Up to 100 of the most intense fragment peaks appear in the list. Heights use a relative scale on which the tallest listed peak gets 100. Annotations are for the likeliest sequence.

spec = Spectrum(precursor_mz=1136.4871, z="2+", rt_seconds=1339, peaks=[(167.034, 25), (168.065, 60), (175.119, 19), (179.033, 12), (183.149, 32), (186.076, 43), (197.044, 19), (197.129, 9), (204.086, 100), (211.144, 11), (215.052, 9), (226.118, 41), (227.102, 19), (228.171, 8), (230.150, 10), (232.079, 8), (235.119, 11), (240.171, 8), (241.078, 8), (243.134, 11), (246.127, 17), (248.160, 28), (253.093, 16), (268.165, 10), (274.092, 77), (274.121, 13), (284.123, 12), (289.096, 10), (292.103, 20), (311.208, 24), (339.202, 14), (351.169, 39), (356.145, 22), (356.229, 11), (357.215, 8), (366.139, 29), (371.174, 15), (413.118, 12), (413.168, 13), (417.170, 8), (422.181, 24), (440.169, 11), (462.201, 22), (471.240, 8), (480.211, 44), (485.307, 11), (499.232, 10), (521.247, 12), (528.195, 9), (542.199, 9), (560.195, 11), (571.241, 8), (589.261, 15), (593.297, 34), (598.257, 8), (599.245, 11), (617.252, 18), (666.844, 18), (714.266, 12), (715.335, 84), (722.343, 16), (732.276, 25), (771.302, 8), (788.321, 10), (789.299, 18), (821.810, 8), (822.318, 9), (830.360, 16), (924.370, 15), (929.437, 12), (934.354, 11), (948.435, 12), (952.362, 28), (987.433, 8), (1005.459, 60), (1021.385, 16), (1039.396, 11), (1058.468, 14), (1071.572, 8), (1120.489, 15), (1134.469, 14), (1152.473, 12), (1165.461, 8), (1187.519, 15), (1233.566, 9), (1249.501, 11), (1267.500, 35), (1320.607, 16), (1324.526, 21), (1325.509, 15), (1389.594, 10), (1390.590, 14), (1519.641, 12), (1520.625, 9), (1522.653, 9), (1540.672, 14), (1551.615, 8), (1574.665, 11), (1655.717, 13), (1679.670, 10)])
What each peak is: {"y2": 248.160, "y3": 351.169, "y4": 480.211, "y5": 593.297, "y6": 722.343, "y8": 948.435, "y9": 1005.459, "y10": 1120.489, "y11": 1233.566, "y12": 1320.607, "y14": 1540.672, "y15": 1655.717, "b6": 617.252, "b7": 732.276, "b8": 789.299, "b9": 952.362, "b10": 1039.396, "b11": 1152.473, "b12": 1267.500, "b13": 1324.526, "b16": 1679.670, "y2-H2O": 230.150, "y4-H2O": 462.201, "y9-H2O": 987.433, "y14-H2O": 1522.653, "b6-H2O": 599.245, "b7-H2O": 714.266, "b8-H2O": 771.302, "b9-H2O": 934.354, "b10-H2O": 1021.385, "b11-H2O": 1134.469, "b12-H2O": 1249.501, "a9": 924.370, "int GPE": 284.123, "int PEE": 356.145, "int GPEE": 413.168}
Peptide call: ATFGCHDGYSLDGPEEIECTK
Conf.: confident, 99%
Chemical formula: C96H142N24O36S2
Theoretical neutral mass: 2270.9460 Da
Explained intensity: 37%
Protein match: Beta-2-glycoprotein 1 (APOH, P02749)
Organism: Homo sapiens

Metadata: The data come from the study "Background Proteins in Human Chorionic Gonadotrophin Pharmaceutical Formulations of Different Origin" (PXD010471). Taxonomy: Homo sapiens. Protein cleavage by trypsin. Recorded with HCD fragmentation (instrument: Q Exactive).